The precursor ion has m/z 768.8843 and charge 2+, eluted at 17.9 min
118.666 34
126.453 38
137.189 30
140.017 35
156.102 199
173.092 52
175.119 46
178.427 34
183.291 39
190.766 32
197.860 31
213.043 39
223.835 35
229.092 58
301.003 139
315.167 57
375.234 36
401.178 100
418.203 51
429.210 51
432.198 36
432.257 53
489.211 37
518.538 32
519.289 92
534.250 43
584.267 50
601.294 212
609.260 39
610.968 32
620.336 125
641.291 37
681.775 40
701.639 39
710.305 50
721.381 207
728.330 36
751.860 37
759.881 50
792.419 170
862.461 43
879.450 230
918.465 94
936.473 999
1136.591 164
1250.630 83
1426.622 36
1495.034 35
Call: ATNNK[Lactyl]GSATTSGSLR
ID confidence: 90%
Modifications: lactylation on K5
Calculated monoisotopic mass: 1535.7540 Da
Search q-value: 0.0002
Measured neutral mass: 1535.754 Da
Residues whose order the peaks leave open: A1-T2, S13-L14
Fragment ions:
  173.092 b(2)
  175.119 y(1)
  229.092 NN internal
  315.167 NK[Lactyl] internal
  375.234 y(3)
  401.178 b(4)
  429.210 NNK[Lactyl] internal
  432.257 y(4)
  519.289 y(5)
  584.267 b(5)-NH3
  601.294 b(5)
  620.336 y(6)
  641.291 b(6)-NH3
  721.381 y(7)
  759.881 precursor-H2O^2
  792.419 y(8)
  879.450 y(9)
  918.465 y(10)-H2O
  936.473 y(10)
  1136.591 y(11)
  1250.630 y(12)

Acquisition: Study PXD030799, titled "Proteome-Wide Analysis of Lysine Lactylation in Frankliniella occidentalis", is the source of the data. The sample derives from Frankliniella sp. BIOUG14947-G11. Conditions of this sample: material: whole insect; extract: anti-lactyllysine immunoaffinity enrichment. enzyme=trypsin. Spectra were recorded on Q Exactive HF using HCD fragmentation.